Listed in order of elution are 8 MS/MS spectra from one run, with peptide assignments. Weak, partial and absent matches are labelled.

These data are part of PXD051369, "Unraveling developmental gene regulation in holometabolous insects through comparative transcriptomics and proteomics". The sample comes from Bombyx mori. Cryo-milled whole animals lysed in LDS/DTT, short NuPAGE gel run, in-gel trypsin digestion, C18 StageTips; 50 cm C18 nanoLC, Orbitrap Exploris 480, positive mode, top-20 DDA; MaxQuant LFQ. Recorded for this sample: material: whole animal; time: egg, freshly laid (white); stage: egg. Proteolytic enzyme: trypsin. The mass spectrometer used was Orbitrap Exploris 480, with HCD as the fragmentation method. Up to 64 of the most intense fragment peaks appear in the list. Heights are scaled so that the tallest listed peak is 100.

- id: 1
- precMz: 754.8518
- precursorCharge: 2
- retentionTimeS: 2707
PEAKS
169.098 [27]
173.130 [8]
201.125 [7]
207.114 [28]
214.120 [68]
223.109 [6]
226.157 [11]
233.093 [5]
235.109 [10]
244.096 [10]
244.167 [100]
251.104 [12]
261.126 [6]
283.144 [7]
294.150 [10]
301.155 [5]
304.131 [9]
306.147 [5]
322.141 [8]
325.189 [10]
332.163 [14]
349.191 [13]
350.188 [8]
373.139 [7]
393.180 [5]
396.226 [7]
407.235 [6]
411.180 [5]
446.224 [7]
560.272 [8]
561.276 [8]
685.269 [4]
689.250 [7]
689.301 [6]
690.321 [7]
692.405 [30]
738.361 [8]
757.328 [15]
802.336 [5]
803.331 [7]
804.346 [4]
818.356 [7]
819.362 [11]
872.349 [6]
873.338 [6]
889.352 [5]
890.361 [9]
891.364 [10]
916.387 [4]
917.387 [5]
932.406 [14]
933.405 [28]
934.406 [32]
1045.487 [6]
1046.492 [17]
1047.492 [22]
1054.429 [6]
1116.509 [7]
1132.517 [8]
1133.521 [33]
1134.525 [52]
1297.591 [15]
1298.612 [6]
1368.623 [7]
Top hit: AAAYSLNEENSDPK
Conf.: almost certain
Next best: none
Mods: none
Elemental formula: C63H97N17O26
Intensity explained: 31%
Termini: one end was not made by the enzyme
What each peak is:
244.167 → y2
446.224 → y4
560.272 → y5
818.356 → y7
932.406 → y8
1045.487 → y9
1132.517 → y10
214.120 → b3
226.157 → y2-H2O
304.131 → internal AYS-H2O
306.147 → internal AAY
322.141 → internal AYS
373.139 → internal NEE
393.180 → internal AAYS

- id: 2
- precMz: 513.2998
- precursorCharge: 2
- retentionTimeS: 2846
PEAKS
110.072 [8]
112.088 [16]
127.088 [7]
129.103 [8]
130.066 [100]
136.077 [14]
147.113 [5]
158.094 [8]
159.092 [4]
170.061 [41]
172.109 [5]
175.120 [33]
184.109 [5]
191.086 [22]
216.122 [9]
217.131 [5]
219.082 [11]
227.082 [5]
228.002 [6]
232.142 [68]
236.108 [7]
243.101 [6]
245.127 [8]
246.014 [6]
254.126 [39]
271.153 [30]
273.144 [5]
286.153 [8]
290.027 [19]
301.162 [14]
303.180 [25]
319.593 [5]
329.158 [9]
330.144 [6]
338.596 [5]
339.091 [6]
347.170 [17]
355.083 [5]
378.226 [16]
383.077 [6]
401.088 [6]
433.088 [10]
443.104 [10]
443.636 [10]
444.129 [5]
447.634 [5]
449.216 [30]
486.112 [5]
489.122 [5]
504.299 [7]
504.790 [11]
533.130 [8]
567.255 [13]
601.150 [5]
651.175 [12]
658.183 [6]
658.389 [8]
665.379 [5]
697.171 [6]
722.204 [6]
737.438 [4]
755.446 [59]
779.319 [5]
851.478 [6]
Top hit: NRPPISVSR
Conf.: almost certain
Next best: none
Mods: none
Elemental formula: C43H76N16O13
Intensity explained: 29%
Species: Bombyx mori
Termini: one end was not made by the enzyme
What each peak is:
175.120 → y1
658.389 → y6
755.446 → y7
378.226 → y7++
271.153 → b2
665.379 → b6
851.478 → b8
158.094 → y1-NH3
245.127 → y2-NH3
737.438 → y7-H2O
254.126 → b2-NH3
504.299 → prec-H2O++
504.790 → prec-NH3++
112.088 → imm R-NH3

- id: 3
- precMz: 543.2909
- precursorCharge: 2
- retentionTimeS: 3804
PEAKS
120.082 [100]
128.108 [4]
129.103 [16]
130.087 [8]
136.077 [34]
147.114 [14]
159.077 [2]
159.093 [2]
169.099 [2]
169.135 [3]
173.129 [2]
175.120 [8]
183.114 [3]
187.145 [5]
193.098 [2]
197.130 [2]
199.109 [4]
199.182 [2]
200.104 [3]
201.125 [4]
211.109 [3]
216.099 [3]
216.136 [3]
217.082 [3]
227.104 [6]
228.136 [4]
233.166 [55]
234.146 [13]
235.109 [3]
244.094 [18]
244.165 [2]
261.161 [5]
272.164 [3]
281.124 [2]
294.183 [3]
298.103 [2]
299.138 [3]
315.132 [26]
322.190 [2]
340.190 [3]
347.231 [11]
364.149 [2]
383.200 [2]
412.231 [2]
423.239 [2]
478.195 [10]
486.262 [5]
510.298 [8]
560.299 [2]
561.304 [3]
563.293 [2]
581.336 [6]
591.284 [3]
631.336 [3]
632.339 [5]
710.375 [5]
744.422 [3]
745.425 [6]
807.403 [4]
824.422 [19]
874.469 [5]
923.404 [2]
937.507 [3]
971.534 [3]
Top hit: FINEAYLSK via the M+1 peak
Conf.: almost certain
Next best: none
Mods: none
Elemental formula: C51H77N11O15
Intensity explained: 75%
Species: Bombyx mori
What each peak is:
147.114 → y1
234.146 → y2
347.231 → y3
510.298 → y4
581.336 → y5
710.375 → y6
824.422 → y7
937.507 → y8
261.161 → b2
129.103 → y1-H2O
130.087 → y1-NH3
216.136 → y2-H2O
807.403 → y7-NH3
233.166 → a2
173.129 → internal LS-CO
183.114 → internal LS-H2O
201.125 → internal LS
216.099 → internal NE-CO
228.136 → internal IN
235.109 → internal AY
244.094 → internal NE
315.132 → internal NEA
478.195 → internal NEAY
120.082 → imm F
136.077 → imm Y

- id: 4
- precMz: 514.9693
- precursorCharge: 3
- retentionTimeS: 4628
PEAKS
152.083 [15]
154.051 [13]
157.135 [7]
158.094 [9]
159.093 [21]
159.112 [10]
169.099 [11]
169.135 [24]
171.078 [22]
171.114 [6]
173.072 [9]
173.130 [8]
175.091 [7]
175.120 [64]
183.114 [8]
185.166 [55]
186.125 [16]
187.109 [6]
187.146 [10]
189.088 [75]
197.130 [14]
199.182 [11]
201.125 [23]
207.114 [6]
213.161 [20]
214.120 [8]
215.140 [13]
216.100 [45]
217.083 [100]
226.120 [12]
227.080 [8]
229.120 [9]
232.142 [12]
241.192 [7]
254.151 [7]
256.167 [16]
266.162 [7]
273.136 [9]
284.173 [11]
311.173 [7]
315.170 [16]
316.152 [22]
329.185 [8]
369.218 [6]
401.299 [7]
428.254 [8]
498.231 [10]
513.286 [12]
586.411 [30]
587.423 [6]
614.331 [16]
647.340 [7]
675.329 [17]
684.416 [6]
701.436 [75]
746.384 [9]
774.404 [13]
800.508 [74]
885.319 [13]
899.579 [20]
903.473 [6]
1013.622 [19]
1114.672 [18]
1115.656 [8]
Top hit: SEVITNVVNK(+58.01)LIR
Conf.: more likely than not
Next best: none
What each peak is:
175.120 → y1
701.436 → y5
800.508 → y6
899.579 → y7
1013.622 → y8
1114.672 → y9
217.083 → b2
316.152 → b3
158.094 → y1-NH3
684.416 → y5-NH3
189.088 → a2
185.166 → internal VI-CO
186.125 → internal NV-CO
187.146 → internal IT-CO
197.130 → internal IT-H2O
201.125 → internal EV-CO
213.161 → internal VI
214.120 → internal NV
215.140 → internal IT
216.100 → internal TN
229.120 → internal EV
311.173 → internal ITN-H2O
315.170 → internal TNV
329.185 → internal ITN
428.254 → internal VITN

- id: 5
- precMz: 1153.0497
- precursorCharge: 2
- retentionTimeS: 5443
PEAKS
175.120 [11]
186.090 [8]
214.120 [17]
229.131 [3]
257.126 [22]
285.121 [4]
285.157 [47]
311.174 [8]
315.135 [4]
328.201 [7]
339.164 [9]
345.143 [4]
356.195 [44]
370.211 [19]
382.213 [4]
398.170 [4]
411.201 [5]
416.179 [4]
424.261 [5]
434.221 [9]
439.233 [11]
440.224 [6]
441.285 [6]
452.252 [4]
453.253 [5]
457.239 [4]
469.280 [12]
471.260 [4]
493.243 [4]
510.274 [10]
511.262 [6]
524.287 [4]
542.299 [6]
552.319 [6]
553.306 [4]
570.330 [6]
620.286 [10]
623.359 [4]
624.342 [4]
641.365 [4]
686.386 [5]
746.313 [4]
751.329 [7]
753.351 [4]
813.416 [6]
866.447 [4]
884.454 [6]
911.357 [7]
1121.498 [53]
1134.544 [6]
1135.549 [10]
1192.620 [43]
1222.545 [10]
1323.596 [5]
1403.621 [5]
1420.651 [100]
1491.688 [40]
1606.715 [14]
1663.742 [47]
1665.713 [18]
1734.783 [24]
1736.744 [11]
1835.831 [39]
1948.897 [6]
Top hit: VNAAITAGDAPTTPLC(+57.02)MGEC(+57.02)VR via the M+1 peak
Conf.: almost certain
Next best: none
Mods: carbamidomethylation on C16 and carbamidomethylation on C20
Elemental formula: C94H158N28O33S3
Intensity explained: 75%
Species: Bombyx mori
What each peak is:
175.120 → y1
434.221 → y3
620.286 → y5
751.329 → y6
911.357 → y7
1121.498 → y9
1222.545 → y10
1323.596 → y11
1420.651 → y12
1491.688 → y13
1606.715 → y14
1663.742 → y15
1734.783 → y16
1835.831 → y17
1948.897 → y18
214.120 → b2
285.157 → b3
356.195 → b4
469.280 → b5
570.330 → b6
641.365 → b7
813.416 → b9
884.454 → b10
1403.621 → y12-NH3
452.252 → b5-NH3
552.319 → b6-H2O
553.306 → b6-NH3
623.359 → b7-H2O
624.342 → b7-NH3
866.447 → b10-H2O
328.201 → a4
441.285 → a5
186.090 → internal NA
257.126 → internal NAA
315.135 → internal AGDA
345.143 → internal TAGD
370.211 → internal NAAI

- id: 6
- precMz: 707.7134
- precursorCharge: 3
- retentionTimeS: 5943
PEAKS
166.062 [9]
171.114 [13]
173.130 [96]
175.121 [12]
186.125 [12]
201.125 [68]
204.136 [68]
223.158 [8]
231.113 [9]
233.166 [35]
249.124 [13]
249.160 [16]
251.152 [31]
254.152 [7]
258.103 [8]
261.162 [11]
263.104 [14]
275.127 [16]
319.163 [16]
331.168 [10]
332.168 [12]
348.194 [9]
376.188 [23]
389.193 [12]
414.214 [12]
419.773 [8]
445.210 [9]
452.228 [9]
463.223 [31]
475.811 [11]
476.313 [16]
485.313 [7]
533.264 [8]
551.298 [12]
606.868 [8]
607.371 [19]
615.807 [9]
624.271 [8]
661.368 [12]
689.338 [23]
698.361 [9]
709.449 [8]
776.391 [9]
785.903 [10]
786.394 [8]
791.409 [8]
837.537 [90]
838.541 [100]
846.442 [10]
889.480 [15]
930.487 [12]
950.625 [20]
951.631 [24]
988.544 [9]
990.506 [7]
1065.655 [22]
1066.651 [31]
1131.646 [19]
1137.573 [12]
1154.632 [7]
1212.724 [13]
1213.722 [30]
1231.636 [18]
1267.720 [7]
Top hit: IFGTIQEVNEVLDKEQTR via the M+2 peak
Conf.: highly likely
Next best: none
Mods: none
Elemental formula: C92H151N25O32
Intensity explained: 11%
Species: Bombyx mori
What each peak is:
175.121 → y1
533.264 → y4
661.368 → y5
776.391 → y6
889.480 → y7
988.544 → y8
1231.636 → y10
261.162 → b2
785.903 → y13-NH3++
233.166 → a2

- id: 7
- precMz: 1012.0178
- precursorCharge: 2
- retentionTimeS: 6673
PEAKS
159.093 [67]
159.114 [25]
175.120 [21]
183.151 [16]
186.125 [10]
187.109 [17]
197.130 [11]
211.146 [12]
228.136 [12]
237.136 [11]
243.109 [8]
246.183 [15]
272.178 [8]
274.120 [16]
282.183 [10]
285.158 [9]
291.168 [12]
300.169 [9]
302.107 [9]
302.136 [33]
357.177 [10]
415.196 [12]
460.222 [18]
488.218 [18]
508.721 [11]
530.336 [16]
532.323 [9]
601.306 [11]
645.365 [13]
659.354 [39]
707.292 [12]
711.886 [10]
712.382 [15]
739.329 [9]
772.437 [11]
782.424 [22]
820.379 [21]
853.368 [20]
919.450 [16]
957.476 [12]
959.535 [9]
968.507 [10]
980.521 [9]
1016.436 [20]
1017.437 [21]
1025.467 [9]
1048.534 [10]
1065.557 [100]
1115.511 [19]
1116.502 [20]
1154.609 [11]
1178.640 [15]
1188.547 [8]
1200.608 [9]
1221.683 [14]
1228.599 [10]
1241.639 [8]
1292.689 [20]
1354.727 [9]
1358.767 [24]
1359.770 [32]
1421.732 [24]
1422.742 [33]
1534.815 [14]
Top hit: SVDWLENLPWHDGNIVK via the M+1 peak
Conf.: almost certain
Next best: none
Mods: none
Elemental formula: C93H136N24O27
Intensity explained: 52%
Species: Bombyx mori
What each peak is:
246.183 → y2
530.336 → y5
645.365 → y6
782.424 → y7
968.507 → y8
1065.557 → y9
1178.640 → y10
1292.689 → y11
1421.732 → y12
1534.815 → y13
187.109 → b2
302.136 → b3
488.218 → b4
601.306 → b5
957.476 → b8
1048.534 → y9-NH3
159.114 → a2
460.222 → a4
183.151 → internal LP-CO
211.146 → internal LP
228.136 → internal NL
285.158 → internal GNI
357.177 → internal LEN
707.292 → internal PWHDGN
159.093 → imm W
1422.742 → y12 13C

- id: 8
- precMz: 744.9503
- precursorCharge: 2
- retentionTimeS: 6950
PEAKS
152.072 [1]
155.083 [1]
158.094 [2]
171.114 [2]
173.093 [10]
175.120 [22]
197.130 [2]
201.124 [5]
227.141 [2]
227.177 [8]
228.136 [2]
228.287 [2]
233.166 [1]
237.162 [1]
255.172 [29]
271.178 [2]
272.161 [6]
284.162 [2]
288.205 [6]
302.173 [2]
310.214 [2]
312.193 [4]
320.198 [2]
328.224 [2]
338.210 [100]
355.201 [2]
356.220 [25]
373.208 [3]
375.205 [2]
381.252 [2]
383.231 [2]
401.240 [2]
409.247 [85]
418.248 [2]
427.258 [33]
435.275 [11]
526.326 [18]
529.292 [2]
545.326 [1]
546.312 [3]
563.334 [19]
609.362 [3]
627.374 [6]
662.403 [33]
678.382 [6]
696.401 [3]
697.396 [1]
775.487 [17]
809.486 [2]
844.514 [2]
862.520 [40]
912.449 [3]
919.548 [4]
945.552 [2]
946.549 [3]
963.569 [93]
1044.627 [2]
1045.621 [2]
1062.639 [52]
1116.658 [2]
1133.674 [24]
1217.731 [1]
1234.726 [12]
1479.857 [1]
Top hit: (+27.99)-LITAVTSLVQFLR
Conf.: highly likely
Next best: none
Mods: formylation on the N-terminus
Elemental formula: C69H117N17O19
Intensity explained: 95%
What each peak is:
175.120 → y1
288.205 → y2
435.275 → y3
563.334 → y4
662.403 → y5
775.487 → y6
862.520 → y7
963.569 → y8
1062.639 → y9
1133.674 → y10
1234.726 → y11
255.172 → b2
356.220 → b3
427.258 → b4
526.326 → b5
627.374 → b6
158.094 → y1-NH3
271.178 → y2-NH3
418.248 → y3-NH3
545.326 → y4-H2O
546.312 → y4-NH3
844.514 → y7-H2O
945.552 → y8-H2O
946.549 → y8-NH3
1044.627 → y9-H2O
1045.621 → y9-NH3
1116.658 → y10-NH3
237.162 → b2-H2O
338.210 → b3-H2O
409.247 → b4-H2O
609.362 → b6-H2O
696.401 → b7-H2O
809.486 → b8-H2O
227.177 → a2
328.224 → a3
155.083 → internal TA-H2O
171.114 → internal AV
173.093 → internal TA
201.124 → internal VT
228.136 → internal VQ
272.161 → internal TAV
284.162 → internal TSL-H2O
302.173 → internal TSL
373.208 → internal TAVT
375.205 → internal VQF
401.240 → internal VTSL